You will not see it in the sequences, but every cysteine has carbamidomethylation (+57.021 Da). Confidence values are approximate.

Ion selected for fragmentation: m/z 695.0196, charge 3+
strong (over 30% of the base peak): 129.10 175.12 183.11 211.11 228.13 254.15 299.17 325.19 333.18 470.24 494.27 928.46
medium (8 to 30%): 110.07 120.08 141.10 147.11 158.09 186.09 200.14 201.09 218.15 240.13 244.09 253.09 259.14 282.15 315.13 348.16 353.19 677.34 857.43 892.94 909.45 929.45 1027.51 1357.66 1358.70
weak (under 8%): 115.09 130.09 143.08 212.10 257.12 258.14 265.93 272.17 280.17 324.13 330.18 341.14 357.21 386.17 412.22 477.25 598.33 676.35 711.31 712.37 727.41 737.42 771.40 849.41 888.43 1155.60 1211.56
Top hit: LNAAGDAISDKVSENKHDAK [99%]
Monoisotopic mass: 2082.0342 Da | Precursor mass error: +1.3 ppm | Backbone bonds with an ion: 13 of 19 | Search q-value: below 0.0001 | Source protein: Glucose-repressible gene protein (grg-1, P22151) | Location: 42-61 | Protein's organism: Neurospora crassa | Measured neutral mass: 2082.037 Da | Residues whose order the peaks leave open: L1-N2, G5-D6, A7-I8, S9-K11, S13-E14
Ions assigned: y1 147.11 | y2 218.15 | y3 333.18 | y4 470.24 | y5 598.33 | y6 712.37 | y8 928.46 | y9 1027.51 | y12 1357.66 | y14^2+ 771.40 | y16^2+ 857.43 | y17^2+ 892.94 | b2 228.13 | b3 299.17 | b12 1155.60 | y1-18 129.10 | y1-17 130.09 | b2-17 211.11 | b3-17 282.15 | b4-17 353.19 | b14-18^2+ 677.34 | a2 200.14 | AA-28 internal 115.09 | AA internal 143.08 | NA-28 internal 158.09 | NA internal 186.09 | EN internal 244.09 | HD internal 253.09 | NAA internal 257.12 | AAGD internal 315.13 | imm(H) 110.07

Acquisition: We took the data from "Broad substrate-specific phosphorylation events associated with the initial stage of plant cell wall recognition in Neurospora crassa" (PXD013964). In terms of species, the sample is from Neurospora crassa. The sample: strain: FGSC 2489; genotype: wild type; medium: Vogel's salts, pre-grown on 2% sucrose; treatment: D-xylose; dose: 2 mM; time: 2 minute. Enzyme used for proteolysis: trypsin. Recorded on Q Exactive.